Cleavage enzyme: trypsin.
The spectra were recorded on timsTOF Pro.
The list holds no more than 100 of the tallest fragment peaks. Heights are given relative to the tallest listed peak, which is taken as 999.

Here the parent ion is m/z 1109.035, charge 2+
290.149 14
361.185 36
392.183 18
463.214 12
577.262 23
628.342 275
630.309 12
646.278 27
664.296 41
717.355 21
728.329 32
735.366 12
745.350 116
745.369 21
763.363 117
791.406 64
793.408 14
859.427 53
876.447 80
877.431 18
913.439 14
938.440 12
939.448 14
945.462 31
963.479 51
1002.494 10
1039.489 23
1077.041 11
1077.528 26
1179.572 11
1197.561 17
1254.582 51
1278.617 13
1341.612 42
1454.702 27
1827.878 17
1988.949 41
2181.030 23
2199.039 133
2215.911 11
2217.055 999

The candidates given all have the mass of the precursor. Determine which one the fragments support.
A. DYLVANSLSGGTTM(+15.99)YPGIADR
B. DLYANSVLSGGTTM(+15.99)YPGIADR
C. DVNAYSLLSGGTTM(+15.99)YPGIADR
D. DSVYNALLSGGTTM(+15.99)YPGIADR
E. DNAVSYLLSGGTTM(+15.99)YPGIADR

B, DLYANSVLSGGTTM(+15.99)YPGIADR. Matching the b and y ions to the spectrum gives 16 for A, 20 for B, 14 for C, 14 for D and 14 for E.

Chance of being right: 99%
Interpreted peaks: 290.149 [y2], 361.185 [y3], 628.342 [y6], 791.406 [y7], 938.440 [y8], 1039.489 [y9], 1197.561 [y11], 1254.582 [y12], 1341.612 [y13], 1454.702 [y14], 913.439 [y18^2], 1988.949 [y19], 392.183 [b3], 463.214 [b4], 577.262 [b5], 664.296 [b6], 763.363 [b7], 876.447 [b8], 963.479 [b9], 1077.528 [b11], 646.278 [b6-H2O], 745.350 [b7-H2O], 859.427 [b8-NH3], 945.462 [b9-H2O], 1002.494 [b10-H2O], 735.366 [a7], 2217.055 [parent], 939.448 [y8 M+1]